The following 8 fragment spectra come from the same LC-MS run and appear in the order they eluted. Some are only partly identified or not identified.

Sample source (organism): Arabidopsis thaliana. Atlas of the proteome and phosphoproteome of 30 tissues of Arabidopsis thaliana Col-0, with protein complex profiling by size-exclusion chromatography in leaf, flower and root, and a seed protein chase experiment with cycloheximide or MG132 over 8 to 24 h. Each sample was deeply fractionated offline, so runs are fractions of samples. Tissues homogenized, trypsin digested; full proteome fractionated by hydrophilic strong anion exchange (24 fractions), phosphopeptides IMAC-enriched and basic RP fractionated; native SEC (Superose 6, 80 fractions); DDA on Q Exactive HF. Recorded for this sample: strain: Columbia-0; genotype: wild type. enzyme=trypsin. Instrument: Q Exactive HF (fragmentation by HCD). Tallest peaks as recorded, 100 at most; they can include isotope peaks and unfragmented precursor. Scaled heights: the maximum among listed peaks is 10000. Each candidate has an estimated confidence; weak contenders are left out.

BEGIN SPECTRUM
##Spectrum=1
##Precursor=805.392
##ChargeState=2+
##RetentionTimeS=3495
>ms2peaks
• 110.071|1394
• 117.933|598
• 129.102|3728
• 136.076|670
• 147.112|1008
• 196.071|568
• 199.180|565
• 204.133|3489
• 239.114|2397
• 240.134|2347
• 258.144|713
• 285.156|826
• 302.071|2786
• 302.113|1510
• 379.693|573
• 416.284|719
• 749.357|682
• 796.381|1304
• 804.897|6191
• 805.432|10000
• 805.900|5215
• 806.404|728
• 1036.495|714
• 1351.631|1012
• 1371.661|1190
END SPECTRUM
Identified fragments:
- y1-H2O, 129.102
- y1, 147.112
- y2, 204.133
- b2-H2O, 240.134
- b2, 258.144
- y4, 416.284
- p-NH3(2+), 796.381
- y10, 1036.495
- y13, 1351.631
Sequence: KEVESDGFGEDLVGK with an M+1 precursor
Match confidence: strong

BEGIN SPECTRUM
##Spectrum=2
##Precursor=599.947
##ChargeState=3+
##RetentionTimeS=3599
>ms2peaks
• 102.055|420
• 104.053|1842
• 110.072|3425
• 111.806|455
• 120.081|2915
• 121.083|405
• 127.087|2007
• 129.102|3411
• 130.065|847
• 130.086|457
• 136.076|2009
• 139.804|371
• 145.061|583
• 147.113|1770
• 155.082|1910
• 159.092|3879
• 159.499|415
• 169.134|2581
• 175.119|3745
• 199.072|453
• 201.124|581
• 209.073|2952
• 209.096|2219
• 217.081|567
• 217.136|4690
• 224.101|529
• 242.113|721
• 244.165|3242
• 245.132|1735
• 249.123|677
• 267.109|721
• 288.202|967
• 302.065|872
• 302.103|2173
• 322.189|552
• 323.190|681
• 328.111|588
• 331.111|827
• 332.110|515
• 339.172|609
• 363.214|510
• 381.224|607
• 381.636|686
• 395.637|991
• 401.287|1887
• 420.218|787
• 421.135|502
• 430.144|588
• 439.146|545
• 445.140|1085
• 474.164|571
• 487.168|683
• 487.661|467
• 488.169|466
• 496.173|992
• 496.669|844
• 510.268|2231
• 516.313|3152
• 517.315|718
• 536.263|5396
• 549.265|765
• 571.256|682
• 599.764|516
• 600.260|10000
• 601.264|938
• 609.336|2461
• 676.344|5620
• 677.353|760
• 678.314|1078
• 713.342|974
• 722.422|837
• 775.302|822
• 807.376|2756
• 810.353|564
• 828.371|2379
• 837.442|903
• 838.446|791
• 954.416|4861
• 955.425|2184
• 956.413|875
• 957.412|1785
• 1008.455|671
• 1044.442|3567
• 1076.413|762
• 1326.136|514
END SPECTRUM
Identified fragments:
- immonium E, 102.055
- immonium M, 104.053
- immonium H, 110.072
- y1-H2O, 129.102
- y1-NH3, 130.086
- y1, 147.113
- immonium W, 159.092
- y2, 244.165
- y3-H2O, 363.214
- y3, 381.224
- internal N(deam)GWD, 474.164
- y4, 510.268
- y5, 609.336
- y6, 722.422
- b7, 775.302
- y7, 837.442
- y7 13C, 838.446
- b9, 1076.413
Sequence: KNNDMN(deam)GWDLVEHPK
Match confidence: weak
Not ruled out: KN(deam)NDMNGWDLVEHPK (very weak); KNN(deam)DMNGWDLVEHPK (very weak)

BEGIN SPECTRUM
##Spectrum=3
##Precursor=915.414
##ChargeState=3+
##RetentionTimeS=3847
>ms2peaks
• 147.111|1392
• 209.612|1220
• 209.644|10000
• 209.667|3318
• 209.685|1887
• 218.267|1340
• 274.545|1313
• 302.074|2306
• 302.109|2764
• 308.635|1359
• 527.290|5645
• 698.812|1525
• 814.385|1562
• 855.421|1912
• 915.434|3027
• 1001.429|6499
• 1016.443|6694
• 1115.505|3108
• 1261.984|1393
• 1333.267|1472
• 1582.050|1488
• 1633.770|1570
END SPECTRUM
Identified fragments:
- b4, 527.290
- y6, 814.385
- b8, 1001.429
- y8, 1016.443
- y9, 1115.505
Sequence: REQLPDDM(ox)PATN(deam)GSVVSDSYNFQR with an M+1 precursor
Match confidence: weak

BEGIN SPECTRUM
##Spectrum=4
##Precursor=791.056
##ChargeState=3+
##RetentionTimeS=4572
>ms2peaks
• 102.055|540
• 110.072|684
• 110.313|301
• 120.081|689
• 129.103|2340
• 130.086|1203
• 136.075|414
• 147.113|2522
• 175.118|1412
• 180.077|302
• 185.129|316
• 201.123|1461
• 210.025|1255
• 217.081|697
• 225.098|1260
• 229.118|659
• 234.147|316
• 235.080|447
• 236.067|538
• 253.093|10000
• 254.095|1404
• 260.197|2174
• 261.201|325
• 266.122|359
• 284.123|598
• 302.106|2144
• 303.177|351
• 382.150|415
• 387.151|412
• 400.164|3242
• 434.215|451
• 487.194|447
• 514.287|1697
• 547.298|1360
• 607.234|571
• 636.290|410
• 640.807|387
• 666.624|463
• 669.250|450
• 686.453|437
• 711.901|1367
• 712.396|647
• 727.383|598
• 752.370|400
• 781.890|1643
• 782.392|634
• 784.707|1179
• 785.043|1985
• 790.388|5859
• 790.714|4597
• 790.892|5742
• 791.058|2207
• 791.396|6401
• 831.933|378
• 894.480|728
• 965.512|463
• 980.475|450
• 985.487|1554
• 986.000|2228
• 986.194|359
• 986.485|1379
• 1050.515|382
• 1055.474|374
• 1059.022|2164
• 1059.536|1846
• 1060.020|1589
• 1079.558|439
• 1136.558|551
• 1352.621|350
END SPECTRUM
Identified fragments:
- immonium E, 102.055
- immonium H, 110.072
- immonium F, 120.081
- y1-H2O, 129.103
- y1-NH3, 130.086
- y1, 147.113
- internal AL, 185.129
- internal DL-CO, 201.123
- a2, 225.098
- internal DL, 229.118
- b2-H2O, 235.080
- b2, 253.093
- b2 13C, 254.095
- y2, 260.197
- y2 13C, 261.201
- b3-H2O, 382.150
- b3, 400.164
- b4, 487.194
- y6, 686.453
- y12(2+), 711.901
- y12(2+) 13C, 712.396
- p-NH3(3+), 784.707
- p-NH3(3+) 13C, 785.043
- p(3+), 790.388
- y18(2+), 985.487
- y19-NH3(2+), 1050.515
- b19(2+), 1055.474
- y19(2+), 1059.022
Sequence: DHFSNSSGDHQVKEDLEALIK with an M+2 precursor
Match confidence: strong

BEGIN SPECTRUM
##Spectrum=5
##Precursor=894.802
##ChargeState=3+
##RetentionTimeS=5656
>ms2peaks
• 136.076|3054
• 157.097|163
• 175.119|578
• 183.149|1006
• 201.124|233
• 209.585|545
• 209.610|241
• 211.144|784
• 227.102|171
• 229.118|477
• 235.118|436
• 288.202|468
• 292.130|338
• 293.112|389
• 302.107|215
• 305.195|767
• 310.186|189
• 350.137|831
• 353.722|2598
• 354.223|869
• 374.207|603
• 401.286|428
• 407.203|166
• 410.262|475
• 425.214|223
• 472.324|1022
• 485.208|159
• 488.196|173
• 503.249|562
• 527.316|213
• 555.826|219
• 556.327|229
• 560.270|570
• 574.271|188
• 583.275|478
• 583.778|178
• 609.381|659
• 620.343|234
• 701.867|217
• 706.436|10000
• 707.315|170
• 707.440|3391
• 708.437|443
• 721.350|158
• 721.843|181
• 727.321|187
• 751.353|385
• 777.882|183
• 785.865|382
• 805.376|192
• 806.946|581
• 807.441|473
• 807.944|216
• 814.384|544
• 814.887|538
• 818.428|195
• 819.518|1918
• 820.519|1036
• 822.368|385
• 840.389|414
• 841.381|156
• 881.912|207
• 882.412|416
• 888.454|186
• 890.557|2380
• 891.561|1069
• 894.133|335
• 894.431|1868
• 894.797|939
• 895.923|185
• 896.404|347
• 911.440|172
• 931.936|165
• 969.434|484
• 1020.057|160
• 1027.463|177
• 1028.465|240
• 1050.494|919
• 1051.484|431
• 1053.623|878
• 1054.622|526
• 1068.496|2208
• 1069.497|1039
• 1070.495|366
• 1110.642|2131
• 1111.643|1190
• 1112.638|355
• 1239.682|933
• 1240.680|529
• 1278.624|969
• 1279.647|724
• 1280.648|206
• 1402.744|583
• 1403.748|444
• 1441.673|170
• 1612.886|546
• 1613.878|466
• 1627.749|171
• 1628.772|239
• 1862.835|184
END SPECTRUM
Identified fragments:
- y1, 175.119
- y2, 288.202
- y6(2+), 353.722
- y6(2+) 13C, 354.223
- y7(2+), 410.262
- y6, 706.436
- y6 13C, 707.440
- b8, 814.384
- y7, 819.518
- y7 13C, 820.519
- y8, 890.557
- y8 13C, 891.561
Sequence: KNGVDDQGINFDTGARTALAFVTLR with an M+3 precursor
Match confidence: very weak

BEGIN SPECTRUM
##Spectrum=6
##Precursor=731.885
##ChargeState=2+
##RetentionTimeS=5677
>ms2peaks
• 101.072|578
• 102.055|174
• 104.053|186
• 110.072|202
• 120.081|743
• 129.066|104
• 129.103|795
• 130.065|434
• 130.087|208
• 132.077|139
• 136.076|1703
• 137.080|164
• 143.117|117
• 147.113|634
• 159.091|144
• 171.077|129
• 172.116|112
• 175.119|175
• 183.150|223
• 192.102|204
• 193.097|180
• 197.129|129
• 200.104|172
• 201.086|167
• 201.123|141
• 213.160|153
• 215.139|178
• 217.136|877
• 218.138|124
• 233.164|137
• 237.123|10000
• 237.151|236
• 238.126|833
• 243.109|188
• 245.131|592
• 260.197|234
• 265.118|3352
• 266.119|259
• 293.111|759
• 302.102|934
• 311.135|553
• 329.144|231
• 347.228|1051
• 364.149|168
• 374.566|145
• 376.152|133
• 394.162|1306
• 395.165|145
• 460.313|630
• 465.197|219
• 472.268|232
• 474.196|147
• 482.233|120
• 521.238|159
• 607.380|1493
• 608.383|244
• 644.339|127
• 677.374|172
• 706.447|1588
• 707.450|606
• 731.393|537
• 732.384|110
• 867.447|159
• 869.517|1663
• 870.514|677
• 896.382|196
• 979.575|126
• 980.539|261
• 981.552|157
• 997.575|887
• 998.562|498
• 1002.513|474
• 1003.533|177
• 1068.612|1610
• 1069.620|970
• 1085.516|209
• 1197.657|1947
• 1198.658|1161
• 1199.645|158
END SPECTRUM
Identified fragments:
- immonium Q, 101.072
- immonium E, 102.055
- immonium F, 120.081
- y1-H2O, 129.103
- y1-NH3, 130.087
- immonium Y, 136.076
- immonium Y 13C, 137.080
- y1, 147.113
- internal AQ, 200.104
- internal EA, 201.086
- internal LS, 201.123
- a2, 237.123
- a2 13C, 238.126
- y2, 260.197
- b2, 265.118
- b2 13C, 266.119
- internal YE, 293.111
- internal EAQ-H2O, 311.135
- internal EAQ, 329.144
- y3, 347.228
- internal YEA, 364.149
- b3-H2O, 376.152
- b3, 394.162
- b3 13C, 395.165
- y4, 460.313
- b4, 465.197
- y5, 607.380
- y5 13C, 608.383
- y6, 706.447
- y6 13C, 707.450
- y7, 869.517
- y7 13C, 870.514
- y8-H2O, 979.575
- y8-NH3, 980.539
- y8, 997.575
- y9, 1068.612
- y9 13C, 1069.620
- y10, 1197.657
- y10 13C, 1198.658
Sequence: TYEAQYVFLSLK with an M+1 precursor
Match confidence: very strong

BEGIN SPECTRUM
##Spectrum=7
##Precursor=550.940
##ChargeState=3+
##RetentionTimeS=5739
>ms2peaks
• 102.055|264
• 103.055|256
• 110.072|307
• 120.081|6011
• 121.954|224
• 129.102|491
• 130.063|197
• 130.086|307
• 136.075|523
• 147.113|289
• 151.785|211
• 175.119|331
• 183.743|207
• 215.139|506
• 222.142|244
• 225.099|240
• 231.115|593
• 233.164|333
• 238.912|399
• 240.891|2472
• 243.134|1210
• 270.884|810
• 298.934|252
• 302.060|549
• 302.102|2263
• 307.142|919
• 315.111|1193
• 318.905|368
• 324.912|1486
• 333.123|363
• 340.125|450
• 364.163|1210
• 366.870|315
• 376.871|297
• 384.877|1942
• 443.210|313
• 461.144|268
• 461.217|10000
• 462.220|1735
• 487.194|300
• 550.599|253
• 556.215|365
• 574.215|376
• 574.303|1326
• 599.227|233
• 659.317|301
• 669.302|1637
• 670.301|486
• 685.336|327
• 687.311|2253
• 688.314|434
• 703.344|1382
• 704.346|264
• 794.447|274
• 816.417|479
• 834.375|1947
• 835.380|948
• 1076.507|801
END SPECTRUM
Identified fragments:
- immonium E, 102.055
- immonium H, 110.072
- immonium F, 120.081
- y1-H2O, 129.102
- y1-NH3, 130.086
- y1, 147.113
- internal LE-CO, 215.139
- b2, 225.099
- y4(2+), 231.115
- internal LE, 243.134
- y2, 307.142
- internal PGC(cam), 315.111
- b3, 340.125
- y3, 364.163
- y4-H2O, 443.210
- y4, 461.217
- y4 13C, 462.220
- b4, 487.194
- b5-H2O, 556.215
- b5, 574.215
- y5, 574.303
- a6, 659.317
- b6-H2O, 669.302
- b6-H2O 13C, 670.301
- y6-H2O, 685.336
- b6, 687.311
- b6 13C, 688.314
- y6, 703.344
- y6 13C, 704.346
- y7, 816.417
- b7, 834.375
- b7 13C, 835.380
- b9, 1076.507
Sequence: SHDFSLFLEIPGC(cam)K with an M+1 precursor
Match confidence: very strong

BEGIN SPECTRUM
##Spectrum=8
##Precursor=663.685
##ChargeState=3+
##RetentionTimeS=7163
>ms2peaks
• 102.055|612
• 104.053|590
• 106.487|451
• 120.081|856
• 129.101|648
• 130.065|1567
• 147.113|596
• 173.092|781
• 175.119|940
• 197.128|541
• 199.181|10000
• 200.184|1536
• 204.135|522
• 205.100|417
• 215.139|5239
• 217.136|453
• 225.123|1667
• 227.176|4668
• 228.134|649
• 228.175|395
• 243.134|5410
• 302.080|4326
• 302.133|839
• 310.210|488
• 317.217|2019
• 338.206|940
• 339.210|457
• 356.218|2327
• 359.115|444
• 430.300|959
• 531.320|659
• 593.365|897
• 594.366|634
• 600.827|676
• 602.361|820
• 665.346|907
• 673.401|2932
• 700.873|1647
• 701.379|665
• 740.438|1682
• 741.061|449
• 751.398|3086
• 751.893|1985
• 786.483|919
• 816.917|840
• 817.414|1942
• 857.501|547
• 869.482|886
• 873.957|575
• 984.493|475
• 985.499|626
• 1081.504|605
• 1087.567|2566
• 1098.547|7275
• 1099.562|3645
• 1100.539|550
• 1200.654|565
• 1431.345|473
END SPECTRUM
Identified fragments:
- a1, 102.055
- immonium M, 104.053
- internal TA, 173.092
- y1, 175.119
- internal LI-CO, 199.181
- internal LI-CO 13C, 200.184
- a2, 215.139
- b2-H2O, 225.123
- internal LI, 227.176
- b2, 243.134
- internal TAE, 302.133
- b3-H2O, 338.206
- b3-H2O 13C, 339.210
- b3, 356.218
- y4, 531.320
- y11(2+), 600.827
- y5, 602.361
- y12(2+), 665.346
- y6, 673.401
- y13(2+), 700.873
- y13(2+) 13C, 701.379
- y14(2+), 751.398
- y7, 786.483
- y15(2+), 816.917
- y15(2+) 13C, 817.414
- y10, 1087.567
- y11, 1200.654
Sequence: ELIMTAEIDDAIAALKDR with an M+1 precursor
Match confidence: very strong